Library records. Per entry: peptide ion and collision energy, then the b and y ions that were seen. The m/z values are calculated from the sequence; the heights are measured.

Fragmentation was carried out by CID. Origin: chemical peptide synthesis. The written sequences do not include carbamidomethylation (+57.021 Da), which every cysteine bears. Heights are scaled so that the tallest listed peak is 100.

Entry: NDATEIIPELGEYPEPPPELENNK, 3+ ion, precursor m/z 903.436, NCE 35
<peaks>
mz[470.740]=2 [y8^2];
mz[519.267]=21 [y9^2];
mz[617.325]=1 [y5];
mz[632.314]=17 [y11^2];
mz[644.289]=6 [b6];
mz[713.846]=8 [y12^2];
mz[746.368]=1 [y6];
mz[757.373]=22 [b7];
mz[806.878]=10 [y14^2];
mz[843.421]=1 [y7];
mz[854.425]=2 [b8];
mz[863.420]=5 [y15^2];
mz[940.473]=2 [y8];
mz[976.468]=100 [y17^2];
mz[1033.010]=17 [y18^2];
mz[1037.526]=9 [y9];
mz[1089.552]=3 [y19^2];
mz[1096.552]=3 [b10];
mz[1154.073]=3 [y20^2];
mz[1166.569]=1 [y10];
mz[1204.597]=3 [y21^2];
mz[1263.622]=3 [y11];
mz[1282.616]=5 [b12];
mz[1445.679]=9 [b13];
mz[1671.775]=3 [b15]
</peaks>

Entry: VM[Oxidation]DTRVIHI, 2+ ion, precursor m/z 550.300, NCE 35
<peaks>
mz[247.111]=2 [b2];
mz[269.161]=22 [y2];
mz[359.681]=2 [b6^2];
mz[362.138]=5 [b3];
mz[369.735]=5 [y6^2];
mz[382.245]=3 [y3];
mz[416.223]=3 [b7^2];
mz[427.248]=2 [y7^2];
mz[463.186]=4 [b4];
mz[481.313]=2 [y4];
mz[484.753]=100 [b8^2];
mz[500.766]=9 [y8^2];
mz[619.287]=3 [b5];
mz[718.355]=6 [b6];
mz[738.462]=9 [y6];
mz[831.439]=50 [b7];
mz[853.489]=10 [y7];
mz[968.498]=3 [b8]
</peaks>

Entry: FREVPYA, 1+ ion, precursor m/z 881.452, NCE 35
<peaks>
mz[304.177]=39 [b2];
mz[350.171]=88 [y3];
mz[433.219]=87 [b3];
mz[449.239]=12 [y4];
mz[532.288]=100 [b4];
mz[578.282]=2 [y5];
mz[629.341]=34 [b5];
mz[734.383]=71 [y6];
mz[792.404]=84 [b6]
</peaks>

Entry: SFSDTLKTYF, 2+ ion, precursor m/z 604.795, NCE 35
<peaks>
mz[235.108]=22 [b2];
mz[322.140]=7 [b3];
mz[329.150]=19 [y2];
mz[390.200]=2 [b7^2];
mz[430.197]=9 [y3];
mz[437.167]=9 [b4];
mz[440.724]=26 [b8^2];
mz[444.229]=4 [y7^2];
mz[487.745]=7 [y8^2];
mz[522.256]=74 [b9^2];
mz[538.214]=13 [b5];
mz[558.292]=35 [y4];
mz[561.279]=22 [y9^2];
mz[651.298]=20 [b6];
mz[671.376]=20 [y5];
mz[772.424]=13 [y6];
mz[779.393]=11 [b7];
mz[880.441]=28 [b8];
mz[887.451]=13 [y7];
mz[974.483]=72 [y8];
mz[1043.504]=100 [b9]
</peaks>

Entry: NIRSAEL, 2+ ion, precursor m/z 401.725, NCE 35
<peaks>
mz[132.102]=27 [y1];
mz[228.134]=27 [b2];
mz[261.145]=9 [y2];
mz[288.161]=15 [y5^2];
mz[336.177]=33 [b6^2];
mz[344.703]=12 [y6^2];
mz[384.235]=85 [b3];
mz[419.214]=6 [y4];
mz[471.267]=3 [b4];
mz[542.305]=30 [b5];
mz[575.315]=85 [y5];
mz[671.347]=100 [b6];
mz[688.399]=3 [y6]
</peaks>

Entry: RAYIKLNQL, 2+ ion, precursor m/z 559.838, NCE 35
<peaks>
mz[228.146]=7 [b2];
mz[260.160]=8 [y2];
mz[364.737]=2 [y6^2];
mz[373.240]=5 [b6^2];
mz[374.203]=10 [y3];
mz[391.209]=12 [b3];
mz[430.261]=12 [b7^2];
mz[446.269]=4 [y7^2];
mz[481.787]=1 [y8^2];
mz[487.287]=8 [y4];
mz[494.290]=39 [b8^2];
mz[504.293]=100 [b4];
mz[615.382]=16 [y5];
mz[632.388]=44 [b5];
mz[728.466]=6 [y6];
mz[745.472]=46 [b6];
mz[859.515]=32 [b7];
mz[891.530]=2 [y7];
mz[962.567]=4 [y8];
mz[987.573]=3 [b8]
</peaks>

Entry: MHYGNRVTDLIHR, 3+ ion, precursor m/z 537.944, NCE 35
<peaks>
mz[175.119]=2 [y1];
mz[269.107]=21 [b2];
mz[269.677]=3 [y4^2];
mz[312.178]=2 [y2];
mz[380.171]=1 [b6^2];
mz[425.262]=4 [y3];
mz[429.706]=2 [b7^2];
mz[432.170]=6 [b3];
mz[480.229]=3 [b8^2];
mz[489.191]=4 [b4];
mz[505.299]=1 [y8^2];
mz[590.831]=10 [y10^2];
mz[594.285]=2 [b10^2];
mz[650.827]=1 [b11^2];
mz[653.373]=2 [y5];
mz[672.363]=100 [y11^2];
mz[719.356]=4 [b12^2];
mz[740.892]=16 [y12^2];
mz[754.421]=3 [y6]
</peaks>

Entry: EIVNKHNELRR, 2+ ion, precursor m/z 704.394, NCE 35
<peaks>
mz[243.134]=5 [b2];
mz[444.304]=16 [y3];
mz[533.797]=11 [y8^2];
mz[584.340]=11 [b5];
mz[617.339]=53 [b10^2];
mz[639.873]=100 [y10^2];
mz[687.390]=100 [y5];
mz[824.449]=11 [y6];
mz[964.485]=32 [b8];
mz[1066.586]=11 [y8];
mz[1077.569]=16 [b9];
mz[1233.670]=58 [b10]
</peaks>

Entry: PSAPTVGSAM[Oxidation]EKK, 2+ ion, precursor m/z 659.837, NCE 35
<peaks>
mz[256.129]=24 [b3];
mz[275.208]=10 [y2];
mz[353.182]=3 [b4];
mz[355.181]=3 [y6^2];
mz[404.250]=3 [y3];
mz[454.230]=3 [b5];
mz[483.750]=4 [y9^2];
mz[532.276]=72 [y10^2];
mz[551.286]=7 [y4];
mz[553.298]=22 [b6];
mz[567.795]=96 [y11^2];
mz[586.784]=3 [b12^2];
mz[610.320]=10 [b7];
mz[611.311]=29 [y12^2];
mz[622.323]=10 [y5];
mz[697.352]=1 [b8];
mz[709.355]=11 [y6];
mz[766.376]=78 [y7];
mz[768.389]=3 [b9];
mz[865.445]=17 [y8];
mz[915.424]=3 [b10];
mz[966.492]=15 [y9];
mz[1044.467]=14 [b11];
mz[1063.545]=100 [y10];
mz[1134.582]=7 [y11];
mz[1172.562]=11 [b12];
mz[1221.614]=3 [y12]
</peaks>

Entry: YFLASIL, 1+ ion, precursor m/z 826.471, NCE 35
<peaks>
mz[311.139]=6 [b2];
mz[332.218]=4 [y3];
mz[403.255]=4 [y4];
mz[424.223]=11 [b3];
mz[495.260]=20 [b4];
mz[516.339]=7 [y5];
mz[582.292]=22 [b5];
mz[695.376]=100 [b6]
</peaks>

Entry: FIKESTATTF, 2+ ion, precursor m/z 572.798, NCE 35
<peaks>
mz[166.086]=9 [y1];
mz[261.160]=30 [b2];
mz[267.134]=51 [y2];
mz[368.182]=21 [y3];
mz[389.255]=19 [b3];
mz[439.219]=11 [y4];
mz[490.258]=26 [b9^2];
mz[499.264]=4 [y9^2];
mz[518.297]=11 [b4];
mz[540.266]=17 [y5];
mz[605.329]=15 [b5];
mz[627.298]=4 [y6];
mz[706.377]=17 [b6];
mz[756.341]=17 [y7];
mz[777.414]=51 [b7];
mz[878.462]=72 [b8];
mz[884.436]=100 [y8];
mz[979.509]=38 [b9];
mz[997.520]=2 [y9]
</peaks>

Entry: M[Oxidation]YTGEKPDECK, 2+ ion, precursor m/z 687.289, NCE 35
<peaks>
mz[307.143]=55 [y2];
mz[311.106]=35 [b2];
mz[412.154]=15 [b3];
mz[436.186]=45 [y3];
mz[532.240]=35 [y9^2];
mz[534.221]=15 [b9^2];
mz[598.218]=25 [b5];
mz[614.236]=10 [b10^2];
mz[648.266]=100 [y5];
mz[726.313]=15 [b6];
mz[776.361]=55 [y6];
mz[905.403]=5 [y7];
mz[938.392]=60 [b8];
mz[962.425]=65 [y8];
mz[1063.472]=65 [y9];
mz[1067.435]=50 [b9];
mz[1227.466]=15 [b10]
</peaks>

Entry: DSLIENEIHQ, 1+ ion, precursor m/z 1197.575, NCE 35
<peaks>
mz[397.219]=3 [y3];
mz[429.234]=2 [b4];
mz[526.262]=2 [y4];
mz[558.277]=2 [b5];
mz[640.305]=9 [y5];
mz[672.320]=3 [b6];
mz[769.348]=7 [y6];
mz[801.362]=23 [b7];
mz[882.432]=6 [y7];
mz[914.447]=15 [b8];
mz[995.516]=4 [y8];
mz[1051.505]=100 [b9];
mz[1082.548]=28 [y9]
</peaks>

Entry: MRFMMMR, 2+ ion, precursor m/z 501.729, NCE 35
<peaks>
mz[175.119]=24 [y1];
mz[288.149]=19 [b2];
mz[306.159]=6 [y2];
mz[435.217]=5 [b3];
mz[436.209]=8 [y6^2];
mz[437.200]=15 [y3];
mz[566.258]=14 [b4];
mz[568.240]=22 [y4];
mz[697.298]=36 [b5];
mz[715.309]=100 [y5];
mz[828.339]=62 [b6]
</peaks>